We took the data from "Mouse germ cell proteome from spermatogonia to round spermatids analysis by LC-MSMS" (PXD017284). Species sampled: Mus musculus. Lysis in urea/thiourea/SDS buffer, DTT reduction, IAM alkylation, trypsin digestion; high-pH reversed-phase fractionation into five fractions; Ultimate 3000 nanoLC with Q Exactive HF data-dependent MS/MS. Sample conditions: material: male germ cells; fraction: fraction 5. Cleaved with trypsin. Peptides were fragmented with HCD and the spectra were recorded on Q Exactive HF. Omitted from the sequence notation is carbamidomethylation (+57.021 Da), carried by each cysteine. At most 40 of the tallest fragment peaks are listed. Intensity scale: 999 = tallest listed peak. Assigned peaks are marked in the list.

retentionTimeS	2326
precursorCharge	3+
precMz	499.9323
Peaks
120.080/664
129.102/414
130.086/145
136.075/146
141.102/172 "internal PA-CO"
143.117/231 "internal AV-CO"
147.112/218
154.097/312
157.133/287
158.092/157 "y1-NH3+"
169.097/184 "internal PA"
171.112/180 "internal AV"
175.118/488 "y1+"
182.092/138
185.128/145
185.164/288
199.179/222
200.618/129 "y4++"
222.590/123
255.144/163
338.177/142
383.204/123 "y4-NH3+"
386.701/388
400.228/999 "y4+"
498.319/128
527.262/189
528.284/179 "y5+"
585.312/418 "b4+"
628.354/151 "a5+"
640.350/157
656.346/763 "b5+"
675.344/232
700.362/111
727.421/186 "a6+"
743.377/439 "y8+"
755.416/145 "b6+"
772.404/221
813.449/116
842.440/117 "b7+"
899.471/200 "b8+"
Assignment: RLWEAVSGAQPAGR
Match confidence: 99%
Alternative assignments: none
PTMs: none | Elemental formula: C65H104N22O19 | Calculated mass: 1496.7848 Da | Precursor error: -6.5 ppm | Share of listed intensity explained: 52% | Cleavages seen: 8 of 13 | Observed mass: 1496.775 Da | Residues the ladder does not order: R1-E4, P11-G13